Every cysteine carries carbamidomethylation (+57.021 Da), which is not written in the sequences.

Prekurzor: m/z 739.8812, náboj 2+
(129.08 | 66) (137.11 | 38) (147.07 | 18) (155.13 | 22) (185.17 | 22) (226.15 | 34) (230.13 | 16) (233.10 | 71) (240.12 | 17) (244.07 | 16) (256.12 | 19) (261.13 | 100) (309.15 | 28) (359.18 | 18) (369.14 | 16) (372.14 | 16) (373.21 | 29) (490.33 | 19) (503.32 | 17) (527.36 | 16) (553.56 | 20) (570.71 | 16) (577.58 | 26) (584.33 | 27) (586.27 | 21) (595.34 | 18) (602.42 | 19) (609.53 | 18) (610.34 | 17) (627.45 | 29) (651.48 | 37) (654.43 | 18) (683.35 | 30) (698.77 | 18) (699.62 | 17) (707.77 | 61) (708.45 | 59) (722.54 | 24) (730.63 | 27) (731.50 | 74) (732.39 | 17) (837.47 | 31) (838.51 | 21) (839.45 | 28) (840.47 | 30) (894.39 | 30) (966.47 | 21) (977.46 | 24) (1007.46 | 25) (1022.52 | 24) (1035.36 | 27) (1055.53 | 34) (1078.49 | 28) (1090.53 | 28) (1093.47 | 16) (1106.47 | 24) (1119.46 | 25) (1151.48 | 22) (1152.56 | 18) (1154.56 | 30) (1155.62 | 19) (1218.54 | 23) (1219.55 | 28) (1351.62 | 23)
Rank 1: IFVNDDR[+10.0083]HVM[+15.9949]AK[+8.0142]
How sure: 99%
Modifications: a heavy SILAC label on R7, oxidation on M10 and a heavy SILAC label on K12
Elemental formula: C51[13C]12H101N13[15N]6O19S
Calculated monoisotopic mass: 1477.7467 Da
Bond coverage: 8 of 11
Species: Homo sapiens
Residues whose order the peaks leave open: D5-H8
Fragment ions: y1-H2O (137.11), y1 (155.13), y2 (226.15), a2 (233.10), b2 (261.13), y3 (373.21), y8++ (503.32), b10++ (627.45), y11++ (683.35), b8 (1007.46), b9 (1106.47), y9 (1119.46), y10 (1218.54)

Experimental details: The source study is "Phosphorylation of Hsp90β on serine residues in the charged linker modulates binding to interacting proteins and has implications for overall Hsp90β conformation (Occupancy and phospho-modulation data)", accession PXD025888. The biological source of the sample is Homo sapiens. The mass spectrometer used for acquisition was Orbitrap Fusion. Expect fragment mass errors of up to 0.5 m/z.